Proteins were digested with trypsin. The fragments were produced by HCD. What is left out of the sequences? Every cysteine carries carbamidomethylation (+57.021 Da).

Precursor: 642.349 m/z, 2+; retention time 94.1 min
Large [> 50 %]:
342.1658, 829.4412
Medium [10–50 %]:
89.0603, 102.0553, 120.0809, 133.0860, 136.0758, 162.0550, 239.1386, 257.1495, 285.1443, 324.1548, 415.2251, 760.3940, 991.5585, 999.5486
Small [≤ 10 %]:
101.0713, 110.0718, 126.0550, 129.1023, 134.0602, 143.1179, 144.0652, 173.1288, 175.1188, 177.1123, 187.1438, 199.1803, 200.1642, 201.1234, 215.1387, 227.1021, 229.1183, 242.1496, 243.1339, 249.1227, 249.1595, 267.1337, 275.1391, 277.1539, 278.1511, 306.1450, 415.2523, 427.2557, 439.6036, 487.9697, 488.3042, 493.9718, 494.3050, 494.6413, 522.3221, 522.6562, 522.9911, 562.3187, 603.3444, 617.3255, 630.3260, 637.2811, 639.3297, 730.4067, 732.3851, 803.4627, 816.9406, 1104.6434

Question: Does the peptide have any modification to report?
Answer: Yes, the peptide has acetylation on the N-terminus.

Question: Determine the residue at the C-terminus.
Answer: The residue is arginine (R).

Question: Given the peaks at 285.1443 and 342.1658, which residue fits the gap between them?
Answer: The residue matching the gap of 57.0215 is glycine (G), residue mass 57.0215.

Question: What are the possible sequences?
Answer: (ac)-ELGLPEELVSR
ID confidence: secure, 99%

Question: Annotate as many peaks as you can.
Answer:
m/z 175.1188: y1
m/z 603.3444: y5
m/z 732.3851: y6
m/z 829.4412: y7
m/z 415.2251: y7++
m/z 999.5486: y9
m/z 285.1443: b2
m/z 342.1658: b3
m/z 267.1337: b2-H2O
m/z 324.1548: b3-H2O
m/z 144.0652: a1
m/z 257.1495: a2
m/z 215.1387: internal EL-CO
m/z 227.1021: internal PE
m/z 243.1339: internal EL
m/z 102.0553: immonium E

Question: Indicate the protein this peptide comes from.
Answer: GMP synthase [glutamine-hydrolyzing] (GMPS, P49915), residues 425 to 435.

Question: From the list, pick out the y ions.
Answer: y1, y5, y6, y7 and y9.

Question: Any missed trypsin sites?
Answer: No missed sites.

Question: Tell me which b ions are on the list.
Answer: b2 and b3.